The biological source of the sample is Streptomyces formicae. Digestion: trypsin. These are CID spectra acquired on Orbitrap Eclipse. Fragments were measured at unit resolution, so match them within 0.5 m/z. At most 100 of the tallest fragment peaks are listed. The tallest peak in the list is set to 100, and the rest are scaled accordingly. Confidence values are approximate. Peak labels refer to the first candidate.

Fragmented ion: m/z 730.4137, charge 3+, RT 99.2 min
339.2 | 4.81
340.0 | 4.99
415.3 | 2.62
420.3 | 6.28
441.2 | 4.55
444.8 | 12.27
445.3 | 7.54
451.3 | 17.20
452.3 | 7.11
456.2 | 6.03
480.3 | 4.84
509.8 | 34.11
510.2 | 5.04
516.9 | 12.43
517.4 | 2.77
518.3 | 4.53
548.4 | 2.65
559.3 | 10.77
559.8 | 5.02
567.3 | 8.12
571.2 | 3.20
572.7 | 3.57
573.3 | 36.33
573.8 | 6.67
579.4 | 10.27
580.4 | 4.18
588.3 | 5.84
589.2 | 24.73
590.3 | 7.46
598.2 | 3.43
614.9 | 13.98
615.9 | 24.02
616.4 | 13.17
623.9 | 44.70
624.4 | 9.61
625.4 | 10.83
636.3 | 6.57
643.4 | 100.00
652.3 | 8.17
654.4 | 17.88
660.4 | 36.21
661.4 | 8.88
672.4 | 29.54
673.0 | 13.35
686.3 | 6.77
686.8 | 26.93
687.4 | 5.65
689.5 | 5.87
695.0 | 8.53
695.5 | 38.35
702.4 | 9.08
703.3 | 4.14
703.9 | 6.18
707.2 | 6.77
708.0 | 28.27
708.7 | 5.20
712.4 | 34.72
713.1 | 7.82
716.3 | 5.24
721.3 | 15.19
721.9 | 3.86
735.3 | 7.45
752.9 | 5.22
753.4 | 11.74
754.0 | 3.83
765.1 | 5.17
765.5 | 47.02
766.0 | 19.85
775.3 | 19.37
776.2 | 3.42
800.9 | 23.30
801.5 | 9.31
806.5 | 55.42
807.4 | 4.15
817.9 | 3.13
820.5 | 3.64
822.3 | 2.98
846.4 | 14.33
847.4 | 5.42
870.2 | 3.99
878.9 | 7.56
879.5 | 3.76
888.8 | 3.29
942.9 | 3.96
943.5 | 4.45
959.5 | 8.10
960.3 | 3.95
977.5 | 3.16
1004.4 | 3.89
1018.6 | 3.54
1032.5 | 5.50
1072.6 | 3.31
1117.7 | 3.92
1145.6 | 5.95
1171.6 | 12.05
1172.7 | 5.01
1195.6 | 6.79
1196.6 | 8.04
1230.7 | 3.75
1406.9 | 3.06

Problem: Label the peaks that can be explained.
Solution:
  589.2 y5
  660.4 y6
  775.3 y7
  846.4 y8
  959.5 y9
  480.3 y9^2
  1072.6 y10
  1171.6 y11
  1018.6 b6
  509.8 b6^2
  1117.7 b7
  559.3 b7^2
  1230.7 b8
  615.9 b8^2
  672.4 b9^2
  708.0 b10^2
  765.5 b11^2
  800.9 b12^2
  643.4 y6-NH3 or y12^2
  590.3 y5 iso1
  661.4 y6 iso1
  776.2 y7 iso1
  847.4 y8 iso1
  960.3 y9 iso1
  1172.7 y11 iso1

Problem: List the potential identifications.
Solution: [TMTpro]-RTDLLDVLLADAPPYGR [confident]

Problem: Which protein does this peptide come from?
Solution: Uncharacterized protein (KY5_0196, A0A291Q141), residues 628 to 644.

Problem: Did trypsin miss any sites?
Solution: The peptide has 1, after R1.

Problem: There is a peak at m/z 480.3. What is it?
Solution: m/z 480.3, ion y9^2, the last 9 residues (LADAPPYGR), charge 2+.